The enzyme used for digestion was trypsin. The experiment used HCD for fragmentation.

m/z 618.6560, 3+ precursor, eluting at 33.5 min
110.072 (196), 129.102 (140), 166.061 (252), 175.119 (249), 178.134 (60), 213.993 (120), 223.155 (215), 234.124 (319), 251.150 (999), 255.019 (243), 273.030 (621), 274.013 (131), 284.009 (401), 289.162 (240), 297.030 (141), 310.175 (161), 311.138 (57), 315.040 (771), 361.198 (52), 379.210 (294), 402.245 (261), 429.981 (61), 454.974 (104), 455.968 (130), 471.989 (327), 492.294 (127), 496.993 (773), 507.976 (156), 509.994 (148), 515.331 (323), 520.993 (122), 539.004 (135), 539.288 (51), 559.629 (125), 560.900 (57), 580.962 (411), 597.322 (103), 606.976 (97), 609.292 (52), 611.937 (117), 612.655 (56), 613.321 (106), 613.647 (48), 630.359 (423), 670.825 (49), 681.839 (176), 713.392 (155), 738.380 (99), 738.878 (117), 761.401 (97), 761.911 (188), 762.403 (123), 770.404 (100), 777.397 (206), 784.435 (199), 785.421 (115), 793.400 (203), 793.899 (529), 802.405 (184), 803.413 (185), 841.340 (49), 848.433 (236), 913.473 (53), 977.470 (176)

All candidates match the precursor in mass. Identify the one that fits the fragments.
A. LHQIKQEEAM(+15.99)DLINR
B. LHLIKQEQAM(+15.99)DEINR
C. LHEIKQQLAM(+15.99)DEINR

The answer is A.

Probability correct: 0.99
Explained peaks: immonium H 110.07, y1 175.12, a2 223.16, b2 251.15, y2 289.16, b3-H2O 361.20, b3 379.21, y3 402.25, b4 492.29, y4 515.33, b9++ 539.29, y14+++ 580.96, prec-CH4SO+++ 597.32, prec-H2O+++ 612.66, y5 630.36, y11++ 681.84, y6-CH4SO 713.39, y12++ 738.38, y12++ iso1 738.88, y6 777.40, y7-CH4SO 784.44, y13-H2O++ 793.40, y13-NH3++ 793.90, y13++ 802.41, y7 848.43, y8-CH4SO 913.47, y8 977.47